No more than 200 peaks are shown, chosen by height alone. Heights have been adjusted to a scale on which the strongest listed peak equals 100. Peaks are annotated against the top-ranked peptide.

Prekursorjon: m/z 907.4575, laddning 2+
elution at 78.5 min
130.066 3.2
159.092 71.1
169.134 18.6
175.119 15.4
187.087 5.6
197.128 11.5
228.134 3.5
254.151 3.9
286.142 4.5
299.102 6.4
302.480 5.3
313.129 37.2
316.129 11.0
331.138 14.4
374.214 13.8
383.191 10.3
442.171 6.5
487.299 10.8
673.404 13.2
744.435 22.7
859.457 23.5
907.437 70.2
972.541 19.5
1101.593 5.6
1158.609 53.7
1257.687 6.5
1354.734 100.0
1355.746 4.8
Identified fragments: 159.092 [Imm-W]; 169.134 [PV-CO internal]; 175.119 [y1+]; 197.128 [PV internal]; 254.151 [PVG internal]; 313.129 [b3-H2O+]; 316.129 [WE internal]; 331.138 [b3+]; 374.214 [y3+]; 383.191 [EPVG internal]; 442.171 [b4-H2O+]; 487.299 [y4+]; 673.404 [y6+]; 744.435 [y7+]; 859.457 [y8+]; 972.541 [y9+]; 1101.593 [y10+]; 1158.609 [y11+]; 1257.687 [y12+]; 1354.734 [y13+]; 1355.746 [y13+ iso1]
Candidates: {"GSWEPVGELDASVIAQR": "99%"}
Modified residues: none
Molecular formula: C79H124N22O27
Calculated monoisotopic mass: 1812.9006 Da
Precursor mass error: -0.1 ppm
Explained intensity: 83%
Bonds covered: 12 of 16
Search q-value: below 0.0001
Neutral mass: 1812.900 Da

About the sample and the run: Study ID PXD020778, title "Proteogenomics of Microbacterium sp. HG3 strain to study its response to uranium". Organism: Microbacterium sp. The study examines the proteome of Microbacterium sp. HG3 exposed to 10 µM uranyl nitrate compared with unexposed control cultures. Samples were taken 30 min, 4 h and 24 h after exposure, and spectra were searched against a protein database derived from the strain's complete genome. Proteins were subjected to digestion with trypsin. Instrument for these spectra: Q Exactive HF.